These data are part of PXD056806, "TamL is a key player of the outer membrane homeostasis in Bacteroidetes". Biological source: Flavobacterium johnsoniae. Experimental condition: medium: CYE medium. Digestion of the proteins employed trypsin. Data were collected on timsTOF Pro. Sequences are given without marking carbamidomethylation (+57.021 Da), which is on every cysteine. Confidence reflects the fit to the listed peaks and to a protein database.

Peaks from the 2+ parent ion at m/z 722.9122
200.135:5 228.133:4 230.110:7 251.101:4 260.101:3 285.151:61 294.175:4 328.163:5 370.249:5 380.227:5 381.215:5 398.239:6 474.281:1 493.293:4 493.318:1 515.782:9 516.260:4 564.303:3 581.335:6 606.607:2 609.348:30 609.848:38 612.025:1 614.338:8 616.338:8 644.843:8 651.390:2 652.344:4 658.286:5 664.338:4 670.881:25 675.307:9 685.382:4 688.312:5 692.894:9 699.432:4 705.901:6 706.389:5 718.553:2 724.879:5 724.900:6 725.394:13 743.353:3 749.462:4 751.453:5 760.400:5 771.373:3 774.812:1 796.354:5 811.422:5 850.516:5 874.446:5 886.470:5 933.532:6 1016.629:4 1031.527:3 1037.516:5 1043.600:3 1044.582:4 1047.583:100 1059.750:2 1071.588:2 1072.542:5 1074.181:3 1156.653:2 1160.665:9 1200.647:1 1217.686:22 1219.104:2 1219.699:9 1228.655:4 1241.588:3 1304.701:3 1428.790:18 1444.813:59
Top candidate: NIGLPDVRNYKR [tentative]
Precursor neutral mass: 1443.810 Da
Fragment ions: 200.135 = a2, 228.133 = b2, 285.151 = b3, 370.249 = a4, 380.227 = b4-H2O, 381.215 = b4-NH3, 398.239 = b4, 515.782 = y8-NH3(2+), 609.348 = y10(2+), 609.848 = y10(2+) 13C, 1047.583 = y8, 1160.665 = y9, 1200.647 = y10-NH3, 1217.686 = y10, 1444.813 = p